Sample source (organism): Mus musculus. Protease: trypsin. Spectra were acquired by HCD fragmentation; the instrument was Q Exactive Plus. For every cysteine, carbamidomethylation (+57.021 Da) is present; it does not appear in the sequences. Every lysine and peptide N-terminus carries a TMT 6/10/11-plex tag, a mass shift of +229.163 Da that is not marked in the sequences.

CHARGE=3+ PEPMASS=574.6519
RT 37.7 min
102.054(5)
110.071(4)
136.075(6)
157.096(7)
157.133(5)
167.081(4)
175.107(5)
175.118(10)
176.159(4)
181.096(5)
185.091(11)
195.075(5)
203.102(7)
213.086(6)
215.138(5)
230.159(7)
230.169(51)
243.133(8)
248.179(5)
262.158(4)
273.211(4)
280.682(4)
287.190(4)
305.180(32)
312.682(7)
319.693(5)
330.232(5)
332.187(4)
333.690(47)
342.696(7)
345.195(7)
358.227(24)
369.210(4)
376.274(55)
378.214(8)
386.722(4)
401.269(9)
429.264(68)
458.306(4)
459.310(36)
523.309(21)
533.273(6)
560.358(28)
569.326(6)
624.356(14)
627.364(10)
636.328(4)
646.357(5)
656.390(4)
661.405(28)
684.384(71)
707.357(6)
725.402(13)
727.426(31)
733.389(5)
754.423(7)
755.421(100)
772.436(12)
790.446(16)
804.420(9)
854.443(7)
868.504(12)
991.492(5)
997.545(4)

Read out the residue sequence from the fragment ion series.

Taking the precursor at m/z 574.6519 with its charge of 3+, we get a neutral mass of 1720.934 Da.

With water plus a proton (19.018) as the starting point, the y ladder from the C-terminus reads:
y1 376.274: +357.256 = K(+229.16)
y2 523.309: +147.035 = M(+15.99)
y3 624.356: +101.047 = T
y4 725.402: +101.046 = T
y5 854.443: +129.041 = E
Between the last y ion and the whole peptide (MH+): 867.50 = an unread stretch

Start at 1.007 (a proton) and follow the b series from the N-terminus:
b1 287.190: +286.183 = G with the terminal +229.16
b2 358.227: +71.037 = A
b3 429.264: +71.037 = A
b5 627.364: +198.100 = a gap, perhaps P + T
b6 684.384: +57.020 = G
b7 755.421: +71.037 = A
b8 868.504: +113.083 = L/I
b9 997.545: +129.041 = E

These singly charged ions give only part of the sequence: GAA{198.100}GALETTM(ox)K. L is written for L/I.

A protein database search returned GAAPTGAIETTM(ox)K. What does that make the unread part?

- PT: calculated 198.100, observed 198.100
Total: 1720.944 Da calculated, 1720.934 Da from the precursor.

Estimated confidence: high
Identified fragments: 755.421 b7; 684.384 b6; 429.264 b3; 376.274 y1; 230.169 intact tag; 459.310 y2-CH4SO; 727.426 a7; 560.358 y3-CH4SO; 661.405 y4-CH4SO; 358.227 b2; 523.309 y2; 790.446 y5-CH4SO; 624.356 y3; 725.402 y4; 868.504 b8; 185.091 internal TT-H2O; 627.364 b5; 401.269 a3; 243.133 internal IE; 312.682 y3++; 230.159 y2-CH4SO++; 203.102 internal TT; 854.443 y5; 102.054 imm E; 330.232 a2; 215.138 internal IE-CO; 175.107 internal TT-CO; 262.158 y2++; 997.545 b9; 280.682 y3-CH4SO++; 656.390 a6; 287.190 b1